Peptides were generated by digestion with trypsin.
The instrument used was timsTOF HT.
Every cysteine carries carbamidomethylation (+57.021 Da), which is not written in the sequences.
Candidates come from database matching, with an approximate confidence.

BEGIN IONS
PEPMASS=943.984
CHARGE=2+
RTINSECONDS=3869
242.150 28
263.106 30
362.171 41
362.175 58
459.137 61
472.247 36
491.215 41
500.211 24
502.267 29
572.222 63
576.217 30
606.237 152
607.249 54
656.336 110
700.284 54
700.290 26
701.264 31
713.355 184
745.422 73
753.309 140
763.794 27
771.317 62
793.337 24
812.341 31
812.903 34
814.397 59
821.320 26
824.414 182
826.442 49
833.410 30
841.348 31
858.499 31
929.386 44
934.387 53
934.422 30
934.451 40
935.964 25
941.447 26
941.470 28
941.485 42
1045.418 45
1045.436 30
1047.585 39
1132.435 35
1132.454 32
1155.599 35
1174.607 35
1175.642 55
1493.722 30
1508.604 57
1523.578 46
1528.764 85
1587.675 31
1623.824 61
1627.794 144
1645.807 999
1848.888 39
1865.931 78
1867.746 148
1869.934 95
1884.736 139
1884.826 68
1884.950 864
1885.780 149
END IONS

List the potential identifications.
LQPYTETIDLGPSPEAR
Posterior probability: 0.99

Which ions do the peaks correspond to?
472.247 y4
656.336 y6
713.355 y7
826.442 y8
941.470 y9
1155.599 y11
1645.807 y15
242.150 b2
502.267 b4
833.410 b7
1174.607 b10
1627.794 y15-H2O
814.397 y15-H2O(2+)
362.171 int(PYT)
491.215 int(PYTE)

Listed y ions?
y4, y6, y7, y8, y9, y11 and y15.

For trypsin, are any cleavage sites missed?
None.

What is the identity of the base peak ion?
The peak at m/z 1645.807 is assigned to y15, which represents the last 15 residues (PYTETIDLGPSPEAR), charge 1+.

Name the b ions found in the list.
b2, b4, b7 and b10.